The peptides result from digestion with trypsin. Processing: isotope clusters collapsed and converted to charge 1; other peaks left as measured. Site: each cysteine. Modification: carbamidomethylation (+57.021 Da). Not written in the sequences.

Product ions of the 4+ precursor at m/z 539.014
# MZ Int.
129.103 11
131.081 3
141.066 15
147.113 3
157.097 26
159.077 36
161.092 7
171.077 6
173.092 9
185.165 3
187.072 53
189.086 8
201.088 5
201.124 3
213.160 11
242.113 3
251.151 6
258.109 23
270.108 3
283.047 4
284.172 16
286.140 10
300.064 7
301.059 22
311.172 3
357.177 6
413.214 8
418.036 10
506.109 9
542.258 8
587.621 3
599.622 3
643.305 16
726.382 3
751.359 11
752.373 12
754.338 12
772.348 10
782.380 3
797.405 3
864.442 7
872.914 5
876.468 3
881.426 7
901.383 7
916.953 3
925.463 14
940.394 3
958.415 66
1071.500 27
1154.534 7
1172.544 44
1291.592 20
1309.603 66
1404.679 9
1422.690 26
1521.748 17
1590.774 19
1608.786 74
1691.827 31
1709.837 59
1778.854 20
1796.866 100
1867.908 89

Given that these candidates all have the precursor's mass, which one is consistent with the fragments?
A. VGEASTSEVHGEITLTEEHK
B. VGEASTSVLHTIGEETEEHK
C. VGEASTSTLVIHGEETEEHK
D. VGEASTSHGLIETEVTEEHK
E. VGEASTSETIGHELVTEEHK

B
Matched ions (b and y): 14 for A, 21 for B, 17 for C, 14 for D and 14 for E.

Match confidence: 0.99
What each peak is:
y1: 147.113
y2: 284.172
y3: 413.214
y4: 542.258
y5: 643.305
y6: 772.348
y7: 901.383
y8: 958.415
y9: 1071.500
y10: 1172.544
y11: 1309.603
y12: 1422.690
y13: 1521.748
y14: 1608.786
y15: 1709.837
y16: 1796.866
y16^3: 599.622
y17: 1867.908
b2: 157.097
b3: 286.140
b4: 357.177
y6-H2O: 754.338
y8-H2O: 940.394
y10-H2O: 1154.534
y11-H2O: 1291.592
y12-H2O: 1404.679
y13-H2O^2: 752.373
y14-H2O: 1590.774
y15-H2O: 1691.827
y16-H2O: 1778.854
a2: 129.103
int(AS-CO): 131.081
int(AS-H2O): 141.066
int(AS): 159.077
int(ST-CO): 161.092
int(ST-H2O): 171.077
int(EA-CO): 173.092
int(VL-CO): 185.165
int(GE): 187.072
int(ST): 189.086
int(EA): 201.088
int(VL): 213.160
int(LH): 251.151
int(GEA): 258.109